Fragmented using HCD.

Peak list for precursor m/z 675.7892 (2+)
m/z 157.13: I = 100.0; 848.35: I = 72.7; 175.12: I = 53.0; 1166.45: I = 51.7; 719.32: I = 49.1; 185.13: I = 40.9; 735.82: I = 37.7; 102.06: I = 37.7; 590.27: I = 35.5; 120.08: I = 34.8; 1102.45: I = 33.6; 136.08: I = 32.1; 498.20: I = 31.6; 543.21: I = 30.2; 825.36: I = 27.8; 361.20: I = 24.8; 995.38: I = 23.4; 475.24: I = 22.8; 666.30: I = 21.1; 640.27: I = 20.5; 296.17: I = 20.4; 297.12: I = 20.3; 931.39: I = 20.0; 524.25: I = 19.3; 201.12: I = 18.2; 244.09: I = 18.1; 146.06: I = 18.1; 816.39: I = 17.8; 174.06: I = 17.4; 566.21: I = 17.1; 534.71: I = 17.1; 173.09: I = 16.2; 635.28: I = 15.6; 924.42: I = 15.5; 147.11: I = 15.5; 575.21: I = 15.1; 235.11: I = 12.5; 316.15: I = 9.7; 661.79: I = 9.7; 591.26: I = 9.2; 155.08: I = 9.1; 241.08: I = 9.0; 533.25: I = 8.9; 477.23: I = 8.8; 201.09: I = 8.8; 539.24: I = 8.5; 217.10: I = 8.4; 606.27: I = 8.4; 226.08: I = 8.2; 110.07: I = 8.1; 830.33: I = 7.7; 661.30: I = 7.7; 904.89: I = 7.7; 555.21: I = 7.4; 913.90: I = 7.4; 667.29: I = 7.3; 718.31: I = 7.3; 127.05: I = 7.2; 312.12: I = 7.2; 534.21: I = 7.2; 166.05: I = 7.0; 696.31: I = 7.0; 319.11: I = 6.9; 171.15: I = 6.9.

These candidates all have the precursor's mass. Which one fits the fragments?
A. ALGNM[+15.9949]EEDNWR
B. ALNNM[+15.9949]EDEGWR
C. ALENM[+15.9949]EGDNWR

A

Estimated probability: 99%
Peak assignments:
m/z 102.06: imm. E
m/z 157.13: a2
m/z 175.12: y1
m/z 185.13: b2
m/z 319.11: GNM[+15.9949] internal
m/z 361.20: y2
m/z 475.24: y3
m/z 498.20: y7^2+
m/z 555.21: y8^2+
m/z 575.21: y9-NH3^2+
m/z 590.27: y4
m/z 640.27: y10^2+
m/z 667.29: parent-NH3^2+
m/z 719.32: y5
m/z 830.33: y6-H2O
m/z 848.35: y6
m/z 931.39: y7-CH4SO
m/z 995.38: y7
m/z 1102.45: y9-CH4SO
m/z 1166.45: y9